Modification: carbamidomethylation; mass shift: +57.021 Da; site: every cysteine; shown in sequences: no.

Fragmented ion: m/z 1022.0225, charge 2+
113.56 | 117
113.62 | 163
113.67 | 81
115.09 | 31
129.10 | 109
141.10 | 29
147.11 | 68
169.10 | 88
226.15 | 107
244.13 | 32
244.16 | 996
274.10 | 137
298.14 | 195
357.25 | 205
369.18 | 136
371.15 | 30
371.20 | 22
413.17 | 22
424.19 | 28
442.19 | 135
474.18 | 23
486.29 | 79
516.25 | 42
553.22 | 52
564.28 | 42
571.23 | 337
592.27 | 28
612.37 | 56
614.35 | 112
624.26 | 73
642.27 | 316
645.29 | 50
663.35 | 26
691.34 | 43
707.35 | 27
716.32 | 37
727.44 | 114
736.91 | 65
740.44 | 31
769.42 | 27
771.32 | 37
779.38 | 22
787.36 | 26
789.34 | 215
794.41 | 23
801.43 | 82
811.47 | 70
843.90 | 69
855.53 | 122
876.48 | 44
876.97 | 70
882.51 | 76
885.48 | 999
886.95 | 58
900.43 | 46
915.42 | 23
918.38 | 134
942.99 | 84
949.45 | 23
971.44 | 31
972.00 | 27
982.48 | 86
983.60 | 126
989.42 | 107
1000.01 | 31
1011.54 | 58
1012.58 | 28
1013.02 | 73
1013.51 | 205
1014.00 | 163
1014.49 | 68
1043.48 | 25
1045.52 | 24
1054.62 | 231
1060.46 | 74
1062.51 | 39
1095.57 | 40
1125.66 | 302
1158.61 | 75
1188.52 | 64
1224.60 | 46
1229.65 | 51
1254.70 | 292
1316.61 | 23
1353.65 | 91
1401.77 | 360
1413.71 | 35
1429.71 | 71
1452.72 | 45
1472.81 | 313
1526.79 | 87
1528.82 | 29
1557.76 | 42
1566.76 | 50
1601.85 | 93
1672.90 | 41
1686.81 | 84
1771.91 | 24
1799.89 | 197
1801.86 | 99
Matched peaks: y1 +K (147.11); y2 +P (244.16); y3 +L (357.25); y4 +E (486.29); y5 +Q (614.35); y6 +L (727.44); y7 +K (855.53); y8 +Q (983.60); y9 +A (1054.62); y10 +A (1125.66); y11 +E (1254.70); y12 +F (1401.77); y13 +A (1472.81); y13++ (736.91); y14 +E (1601.85); y14++ (801.43); y15 +A (1672.90); y16++ +P (885.48); y17++ +D (942.99); b3 +TGD (274.10); b4 +P (371.15); b5 +A (442.19); b6 +E (571.23); b7 +A (642.27); b8 +F (789.34); b9 +E (918.38); b10 +A (989.42); b11 +A (1060.46); b12 +Q (1188.52); b13 +K (1316.61); b14 +L (1429.71); b15 +Q (1557.76); b15++ (779.38); b16 +E (1686.81); b16++ (843.90); b17 +L (1799.89); y1-H2O (129.10); y2-H2O (226.15); y16-H2O++ (876.48); y16-NH3++ (876.97); b5-H2O (424.19); b6-H2O (553.22); b7-H2O (624.26); precursor-H2O++ (1013.02); precursor-NH3++ (1013.51); int(PA-CO) (141.10); int(PA) (169.10); int(PAE) (298.14); int(PAEA) (369.18); int(DPAE) (413.17); int(PAEAF) (516.25); int(PAEAFE) (645.29)
Best match: TGDPAEAFEAAQKLQELPK, very strong, 99%
Elemental formula: C90H143N23O31 | Precursor mass error: -0.8 ppm | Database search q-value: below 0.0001 | Stretches of unproven order: T1-G2
Apparently also in the isolation window: YADKNVEEISTMVGFANR/2 at m/z 1022.49, with y5 (564.28); b5 (592.27); y6 (663.35); y9 (982.48); b9 (1062.51); y11 (1224.60); y12 (1353.65); y13 (1452.72); y14 (1566.76)

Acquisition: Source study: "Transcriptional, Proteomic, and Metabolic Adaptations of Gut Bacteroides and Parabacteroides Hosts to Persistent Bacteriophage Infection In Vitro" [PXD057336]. For digestion, trypsin was used. The peptide ions were fragmented by HCD; the mass spectrometer was Orbitrap Exploris 480.